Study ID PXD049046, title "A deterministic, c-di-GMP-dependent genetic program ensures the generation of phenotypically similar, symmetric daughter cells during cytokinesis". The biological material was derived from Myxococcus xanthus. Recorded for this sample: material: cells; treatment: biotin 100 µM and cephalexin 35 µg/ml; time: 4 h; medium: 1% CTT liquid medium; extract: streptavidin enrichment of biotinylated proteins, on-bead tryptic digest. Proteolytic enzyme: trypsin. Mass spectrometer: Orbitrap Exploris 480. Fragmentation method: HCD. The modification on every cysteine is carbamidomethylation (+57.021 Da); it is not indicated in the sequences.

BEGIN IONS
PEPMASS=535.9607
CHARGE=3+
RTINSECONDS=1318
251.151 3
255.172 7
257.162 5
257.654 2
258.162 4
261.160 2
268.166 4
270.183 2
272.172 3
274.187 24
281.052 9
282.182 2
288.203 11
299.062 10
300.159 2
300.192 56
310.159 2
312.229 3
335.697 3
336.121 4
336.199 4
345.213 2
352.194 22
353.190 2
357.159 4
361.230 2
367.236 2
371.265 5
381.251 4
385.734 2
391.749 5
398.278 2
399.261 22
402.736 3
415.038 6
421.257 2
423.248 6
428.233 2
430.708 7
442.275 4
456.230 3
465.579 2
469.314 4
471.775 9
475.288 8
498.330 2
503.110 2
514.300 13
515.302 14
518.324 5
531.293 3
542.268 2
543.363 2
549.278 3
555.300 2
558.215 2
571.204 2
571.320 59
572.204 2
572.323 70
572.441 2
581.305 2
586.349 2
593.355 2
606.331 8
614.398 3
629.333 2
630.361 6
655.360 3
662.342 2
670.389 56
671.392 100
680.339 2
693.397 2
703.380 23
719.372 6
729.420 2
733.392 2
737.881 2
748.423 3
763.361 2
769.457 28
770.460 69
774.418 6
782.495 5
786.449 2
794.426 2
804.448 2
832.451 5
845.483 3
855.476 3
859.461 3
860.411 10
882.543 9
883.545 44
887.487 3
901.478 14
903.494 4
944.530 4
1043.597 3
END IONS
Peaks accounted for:
| m/z | ion |
|---|---|
| 336.12 | b3+ |
| 352.19 | y7++ |
| 475.29 | y5+ |
| 586.35 | y12++ |
| 606.33 | y6+ |
| 662.34 | b6+ |
| 693.40 | y14++ |
| 703.38 | y7+ |
| 719.37 | b7+ |
| 774.42 | y8+ |
| 832.45 | b8+ |
| 903.49 | b9+ |
| 944.53 | y10+ |
| 1043.60 | y11+ |
Call: GYDVKVGIAPMGAVTK (90%)
Formula: C72H120N18O21S
Monoisotopic mass: 1604.8596 Da
Matched intensity: 11%
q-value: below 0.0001
Neutral mass: 1604.860 Da
Further peaks fit a co-eluting peptide: SVIVVGPELR [z=2] - y2+ 288.20, b3+ 300.19, b4+ 399.26, b5+ 498.33, y4+ 514.30, y5+ 571.32, y6+ 670.39, y7+ 769.46, y8+ 882.54